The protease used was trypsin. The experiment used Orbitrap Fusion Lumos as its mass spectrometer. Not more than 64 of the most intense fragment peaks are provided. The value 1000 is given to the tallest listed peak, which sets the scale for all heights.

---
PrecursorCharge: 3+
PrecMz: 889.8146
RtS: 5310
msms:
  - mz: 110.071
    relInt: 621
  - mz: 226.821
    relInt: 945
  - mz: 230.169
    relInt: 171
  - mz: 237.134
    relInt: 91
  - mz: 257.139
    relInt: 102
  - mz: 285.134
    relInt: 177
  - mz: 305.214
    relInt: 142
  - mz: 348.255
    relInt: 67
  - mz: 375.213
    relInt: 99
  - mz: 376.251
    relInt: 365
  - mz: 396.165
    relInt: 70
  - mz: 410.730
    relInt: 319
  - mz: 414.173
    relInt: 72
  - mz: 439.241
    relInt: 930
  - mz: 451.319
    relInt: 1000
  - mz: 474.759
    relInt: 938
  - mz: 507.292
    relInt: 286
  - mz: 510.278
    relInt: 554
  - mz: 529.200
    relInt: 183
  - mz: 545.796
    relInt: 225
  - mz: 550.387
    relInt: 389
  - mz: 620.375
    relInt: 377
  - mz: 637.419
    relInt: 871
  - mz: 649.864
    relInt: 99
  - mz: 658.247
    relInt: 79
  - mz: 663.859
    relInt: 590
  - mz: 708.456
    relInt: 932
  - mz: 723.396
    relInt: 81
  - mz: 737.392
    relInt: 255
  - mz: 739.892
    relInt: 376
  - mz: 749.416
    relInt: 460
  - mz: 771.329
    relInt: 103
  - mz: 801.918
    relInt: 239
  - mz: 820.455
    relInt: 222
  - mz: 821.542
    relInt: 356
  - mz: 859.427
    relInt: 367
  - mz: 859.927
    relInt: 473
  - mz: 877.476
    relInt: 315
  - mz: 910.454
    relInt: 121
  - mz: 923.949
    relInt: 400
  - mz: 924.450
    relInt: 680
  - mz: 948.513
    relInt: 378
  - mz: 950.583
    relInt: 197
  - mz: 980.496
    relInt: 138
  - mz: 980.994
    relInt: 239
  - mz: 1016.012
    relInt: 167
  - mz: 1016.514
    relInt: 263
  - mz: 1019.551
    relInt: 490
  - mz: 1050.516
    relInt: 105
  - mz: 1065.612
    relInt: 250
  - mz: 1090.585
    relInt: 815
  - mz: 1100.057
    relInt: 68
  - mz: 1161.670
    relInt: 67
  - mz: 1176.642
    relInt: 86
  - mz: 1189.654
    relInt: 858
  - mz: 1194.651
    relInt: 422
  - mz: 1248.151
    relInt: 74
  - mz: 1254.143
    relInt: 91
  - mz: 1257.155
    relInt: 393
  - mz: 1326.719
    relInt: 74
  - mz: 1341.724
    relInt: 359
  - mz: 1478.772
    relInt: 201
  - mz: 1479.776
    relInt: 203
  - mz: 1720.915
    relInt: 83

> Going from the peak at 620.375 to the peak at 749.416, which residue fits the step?
Between the peaks lies a gap of 129.041, matching glutamate (E), for which the residue mass is 129.043.

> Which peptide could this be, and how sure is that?
[TMTpro]-AMIEAGAAAVHFEDQ[Deamidated]LASVK[TMTpro] (confidence 99%)

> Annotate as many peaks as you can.
y1 +K[TMTpro] (451.32) | y2 +V (550.39) | y3 +S (637.42) | y4 +A (708.46) | y5 +L (821.54) | y6 +Q[Deamidated] (950.58) | y7 +D (1065.61) | y8 +E (1194.65) | y9 +F (1341.72) | y10 +H (1478.77) | y10++ (739.89) | b1 +[TMTpro]-A (376.25) | b2 +M (507.29) | b3 +I (620.38) | b4 +E (749.42) | b5 +A (820.46) | b6 +G (877.48) | b7 +A (948.51) | b8 +A (1019.55) | b9 +A (1090.59) | b10 +V (1189.65) | b11 +H (1326.72) | b11++ (663.86) | b12++ +F (737.39) | b13++ +E (801.92) | b14++ +D (859.43) | b15++ +Q[Deamidated] (923.95) | b16++ +L (980.50) | b17++ +A (1016.01) | y8-H2O (1176.64) | b18-H2O++ (1050.52) | b19-H2O++ (1100.06) | a1 (348.26) | internal-VH (237.13) | internal-HF-CO (257.14) | internal-HF (285.13) | internal-HFE-H2O (396.17) | internal-HFE (414.17) | internal-HFED (529.20) | Imm-H (110.07) | cleaved tag (305.21) | b14++ M+1 (859.93) | b15++ M+1 (924.45) | b16++ M+1 (980.99) | b17++ M+1 (1016.51) | y10 M+1 (1479.78)